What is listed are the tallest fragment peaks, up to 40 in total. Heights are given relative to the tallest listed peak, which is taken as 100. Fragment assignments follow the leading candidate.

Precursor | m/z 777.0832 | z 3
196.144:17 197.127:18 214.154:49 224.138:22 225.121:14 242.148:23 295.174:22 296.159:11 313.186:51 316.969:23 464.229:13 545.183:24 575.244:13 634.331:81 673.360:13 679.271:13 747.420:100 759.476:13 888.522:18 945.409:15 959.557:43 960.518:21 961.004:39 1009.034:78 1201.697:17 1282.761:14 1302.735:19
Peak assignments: a2 = 214.154 | b2-H2O = 224.138 | b2-NH3 = 225.121 | b2 = 242.148 | b3-H2O = 295.174 | b3-NH3 = 296.159 | b3 = 313.186 | y6 = 759.476 | y7 = 888.522 | y8 = 959.557 | y16++ = 960.518 | y17++ = 1009.034 | y10 = 1201.697 | y11 = 1302.735
Candidate: QLAPPYDEITELAEFRPLVK
Chance of being right: 0.90
Formula: C108H169N25O32
Bond coverage: 8 of 19
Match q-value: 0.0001
Organism: Saccharomyces cerevisiae
Residues the ladder does not order: Q1-L2, P5-I9, E11-L12, F15-K20

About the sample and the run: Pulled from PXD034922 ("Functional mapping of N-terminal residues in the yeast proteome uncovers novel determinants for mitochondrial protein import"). Sample: Saccharomyces cerevisiae. Conditions of this sample: strain: BY4741; material: cells; genotype: NAT3-protein A tagged; treatment: bait Nat3p (NatB); extract: IgG affinity purification of translating ribosomes (sel-TRAP). Protein digestion was performed with trypsin. Instrument and fragmentation method: Q Exactive, HCD.